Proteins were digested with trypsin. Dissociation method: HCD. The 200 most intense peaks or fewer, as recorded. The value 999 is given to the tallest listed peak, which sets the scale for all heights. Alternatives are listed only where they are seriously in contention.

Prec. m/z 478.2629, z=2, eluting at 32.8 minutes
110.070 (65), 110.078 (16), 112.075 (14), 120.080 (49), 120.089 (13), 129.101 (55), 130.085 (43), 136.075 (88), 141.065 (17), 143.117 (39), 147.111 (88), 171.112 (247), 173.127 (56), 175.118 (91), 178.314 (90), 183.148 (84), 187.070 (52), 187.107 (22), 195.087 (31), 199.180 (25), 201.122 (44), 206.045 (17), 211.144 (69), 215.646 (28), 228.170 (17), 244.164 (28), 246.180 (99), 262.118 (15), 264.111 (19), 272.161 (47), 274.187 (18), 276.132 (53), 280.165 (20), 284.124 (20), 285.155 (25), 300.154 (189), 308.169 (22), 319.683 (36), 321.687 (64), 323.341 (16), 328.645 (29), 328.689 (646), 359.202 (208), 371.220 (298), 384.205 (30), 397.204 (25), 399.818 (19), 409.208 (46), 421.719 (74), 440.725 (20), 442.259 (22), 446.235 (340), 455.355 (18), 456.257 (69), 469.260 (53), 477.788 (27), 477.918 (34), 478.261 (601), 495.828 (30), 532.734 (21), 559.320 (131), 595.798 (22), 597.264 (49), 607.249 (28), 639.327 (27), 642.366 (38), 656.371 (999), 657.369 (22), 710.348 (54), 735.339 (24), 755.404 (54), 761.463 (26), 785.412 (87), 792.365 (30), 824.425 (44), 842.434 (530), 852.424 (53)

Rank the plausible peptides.
- IGEPLSPSR - 0.99

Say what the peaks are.
a(2) = 143.117, b(2) = 171.112, LS-CO internal = 173.127, y(1) = 175.118, PL-CO internal = 183.148, GE internal = 187.070, LS internal = 201.122, PL internal = 211.144, a(3) = 272.161, y(5)²⁺ = 280.165, GEP internal = 284.124, b(3) = 300.154, y(6)-H2O²⁺ = 319.683, y(6)²⁺ = 328.689, y(3) = 359.202, y(7)-H2O²⁺ = 384.205, b(4) = 397.204, y(8)²⁺ = 421.719, y(4) = 446.235, p-H2O²⁺ = 469.260, p²⁺ = 478.261, y(5) = 559.320, y(6) = 656.371, y(6) iso1 = 657.369, y(7) = 785.412, y(8)-H2O = 824.425, y(8) = 842.434